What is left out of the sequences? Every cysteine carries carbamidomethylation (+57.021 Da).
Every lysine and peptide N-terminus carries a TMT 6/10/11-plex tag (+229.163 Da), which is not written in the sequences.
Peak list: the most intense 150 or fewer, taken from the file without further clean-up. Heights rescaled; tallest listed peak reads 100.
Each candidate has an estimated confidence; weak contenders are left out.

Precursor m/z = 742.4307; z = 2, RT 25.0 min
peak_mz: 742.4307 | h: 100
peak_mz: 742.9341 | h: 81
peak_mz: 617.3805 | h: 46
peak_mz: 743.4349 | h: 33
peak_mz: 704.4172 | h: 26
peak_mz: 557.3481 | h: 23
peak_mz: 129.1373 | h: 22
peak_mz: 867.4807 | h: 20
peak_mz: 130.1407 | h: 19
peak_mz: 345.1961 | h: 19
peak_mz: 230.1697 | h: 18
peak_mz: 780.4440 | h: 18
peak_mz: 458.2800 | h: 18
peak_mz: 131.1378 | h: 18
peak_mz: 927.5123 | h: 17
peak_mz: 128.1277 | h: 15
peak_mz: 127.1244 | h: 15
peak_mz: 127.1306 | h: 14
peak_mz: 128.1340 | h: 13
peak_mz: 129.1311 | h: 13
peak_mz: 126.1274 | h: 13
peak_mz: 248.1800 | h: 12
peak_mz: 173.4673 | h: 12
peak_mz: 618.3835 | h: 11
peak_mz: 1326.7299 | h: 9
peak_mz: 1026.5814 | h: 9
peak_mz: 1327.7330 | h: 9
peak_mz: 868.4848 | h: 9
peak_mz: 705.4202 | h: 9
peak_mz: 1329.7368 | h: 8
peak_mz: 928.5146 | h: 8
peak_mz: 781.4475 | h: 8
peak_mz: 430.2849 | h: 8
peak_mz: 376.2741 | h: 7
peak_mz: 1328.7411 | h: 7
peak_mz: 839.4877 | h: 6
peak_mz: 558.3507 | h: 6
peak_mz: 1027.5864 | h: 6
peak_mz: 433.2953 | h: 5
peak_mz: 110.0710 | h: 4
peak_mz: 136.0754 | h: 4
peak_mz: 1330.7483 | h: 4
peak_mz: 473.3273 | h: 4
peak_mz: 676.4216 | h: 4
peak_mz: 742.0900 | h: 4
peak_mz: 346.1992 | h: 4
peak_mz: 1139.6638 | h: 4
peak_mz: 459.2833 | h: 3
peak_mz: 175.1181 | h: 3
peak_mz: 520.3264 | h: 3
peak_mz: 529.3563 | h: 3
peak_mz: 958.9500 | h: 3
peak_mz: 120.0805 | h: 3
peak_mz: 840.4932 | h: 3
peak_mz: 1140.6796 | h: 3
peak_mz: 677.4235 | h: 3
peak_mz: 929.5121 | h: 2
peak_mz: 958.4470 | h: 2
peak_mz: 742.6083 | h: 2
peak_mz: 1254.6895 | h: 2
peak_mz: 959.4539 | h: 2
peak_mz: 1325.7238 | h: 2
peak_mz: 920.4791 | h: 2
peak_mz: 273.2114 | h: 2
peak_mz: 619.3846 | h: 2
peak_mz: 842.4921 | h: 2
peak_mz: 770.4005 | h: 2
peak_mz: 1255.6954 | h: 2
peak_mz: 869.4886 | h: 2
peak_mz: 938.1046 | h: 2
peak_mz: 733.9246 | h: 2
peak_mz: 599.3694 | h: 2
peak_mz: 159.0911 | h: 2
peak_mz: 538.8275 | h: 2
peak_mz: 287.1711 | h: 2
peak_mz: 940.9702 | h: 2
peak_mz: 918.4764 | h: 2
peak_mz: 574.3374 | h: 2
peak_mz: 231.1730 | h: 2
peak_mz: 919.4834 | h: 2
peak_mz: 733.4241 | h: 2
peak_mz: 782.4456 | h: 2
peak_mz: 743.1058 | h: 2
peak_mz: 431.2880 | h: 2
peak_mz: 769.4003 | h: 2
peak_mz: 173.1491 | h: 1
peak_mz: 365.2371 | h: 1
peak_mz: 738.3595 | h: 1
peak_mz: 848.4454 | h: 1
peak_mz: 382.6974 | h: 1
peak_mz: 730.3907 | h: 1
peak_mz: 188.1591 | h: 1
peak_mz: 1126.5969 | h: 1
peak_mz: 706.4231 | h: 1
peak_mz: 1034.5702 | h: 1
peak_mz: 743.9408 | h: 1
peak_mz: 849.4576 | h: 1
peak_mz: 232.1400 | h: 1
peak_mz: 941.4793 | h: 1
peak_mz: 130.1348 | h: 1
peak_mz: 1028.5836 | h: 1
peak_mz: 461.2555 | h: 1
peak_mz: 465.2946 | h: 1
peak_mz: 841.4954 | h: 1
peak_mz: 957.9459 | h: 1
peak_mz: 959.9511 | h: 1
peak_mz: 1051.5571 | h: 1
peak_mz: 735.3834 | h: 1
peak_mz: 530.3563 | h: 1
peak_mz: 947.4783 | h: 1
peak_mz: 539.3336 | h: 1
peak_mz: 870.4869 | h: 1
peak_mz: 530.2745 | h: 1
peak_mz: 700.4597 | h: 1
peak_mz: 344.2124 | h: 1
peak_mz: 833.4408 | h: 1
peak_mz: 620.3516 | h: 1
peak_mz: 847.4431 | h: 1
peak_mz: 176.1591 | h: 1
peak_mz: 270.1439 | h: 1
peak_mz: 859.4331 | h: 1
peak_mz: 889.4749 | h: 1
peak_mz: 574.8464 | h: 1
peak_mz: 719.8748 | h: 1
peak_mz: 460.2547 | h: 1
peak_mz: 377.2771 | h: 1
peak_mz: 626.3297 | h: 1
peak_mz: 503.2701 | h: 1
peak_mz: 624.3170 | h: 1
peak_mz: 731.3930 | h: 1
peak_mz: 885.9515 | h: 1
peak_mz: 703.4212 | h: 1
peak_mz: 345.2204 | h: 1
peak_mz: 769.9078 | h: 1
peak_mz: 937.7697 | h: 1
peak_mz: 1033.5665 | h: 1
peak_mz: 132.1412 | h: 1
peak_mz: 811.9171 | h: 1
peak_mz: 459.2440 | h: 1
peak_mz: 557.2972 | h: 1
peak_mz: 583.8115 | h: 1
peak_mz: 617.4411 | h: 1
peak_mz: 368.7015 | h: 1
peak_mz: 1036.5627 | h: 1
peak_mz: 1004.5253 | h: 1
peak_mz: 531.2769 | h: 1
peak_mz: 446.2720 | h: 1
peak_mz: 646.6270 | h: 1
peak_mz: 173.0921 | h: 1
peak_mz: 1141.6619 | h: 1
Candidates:
* DIVFYPSGK (99%)
Modifications: only the fixed ones; Chemical formula: C65[13C]8H112N12[15N]2O18; Monoisotopic mass: 1482.8488 Da; Error: -1.3 ppm; Share of listed intensity explained: 80%; Cleavages seen: 8 of 8; From protein: COP9 signalosome complex subunit 3 N-terminal helical repeats domain-containing protein (CTHT_0051750, G0SDH0); Position in protein: 167-175; Observed mass: 1482.847 Da
Assignments: 742.4307 is prec^2, 742.9341 is prec^2 iso1, 617.3805 is y4, 743.4349 is prec^2 iso2, 704.4172 is b4, 557.3481 is b3, 129.1373 is tag reporter, 867.4807 is b5, 130.1407 is tag reporter, 345.1961 is b1, 230.1697 is whole tag, 780.4440 is y5, 458.2800 is b2, 131.1378 is tag reporter, 927.5123 is y6, 128.1277 is tag reporter, 127.1244 is tag reporter, 127.1306 is tag reporter, 128.1340 is tag reporter, 129.1311 is tag reporter, 126.1274 is tag reporter, 618.3835 is y4 iso1, 1026.5814 is y7, 868.4848 is b5 iso1, 705.4202 is b4 iso1, 928.5146 is y6 iso1, 781.4475 is y5 iso1, 430.2849 is a2, 376.2741 is y1, 839.4877 is a5, 558.3507 is b3 iso1, 1027.5864 is y7 iso1, 433.2953 is y2, 136.0754 is imm. Y, 676.4216 is a4, 346.1992 is b1 iso1, 1139.6638 is y8, 459.2833 is b2 iso1, 520.3264 is y3, 529.3563 is a3, 120.0805 is imm. F, 840.4932 is a5 iso1, 677.4235 is a4 iso1, 929.5121 is y6 iso2, 619.3846 is y4 iso2, 869.4886 is b5 iso2, 733.9246 is prec-18^2 iso1, 599.3694 is y4-18, 231.1730 is whole tag iso1, 733.4241 is prec-18^2, 782.4456 is y5 iso2, 431.2880 is a2 iso1, 706.4231 is b4 iso2, 743.9408 is prec^2 iso3, 130.1348 is tag reporter, 1028.5836 is y7 iso2, 841.4954 is a5 iso2, 1051.5571 is b7, 530.3563 is a3 iso1, 870.4869 is b5 iso3, 377.2771 is y1 iso1, 132.1412 is tag reporter iso1

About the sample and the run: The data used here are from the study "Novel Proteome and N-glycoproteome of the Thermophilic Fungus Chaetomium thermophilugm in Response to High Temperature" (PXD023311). The sample was obtained from Thermochaetoides thermophila. Recorded for this sample: strain: CGMCC 3.17990; material: mycelium; medium: CCM medium; time: 3 days growth; temperature: 30, 50 and 55 °C mixed in one TMT set; fraction: 12. Proteolysis was carried out with trypsin. Acquisition details: instrument Q Exactive Plus, fragmentation HCD.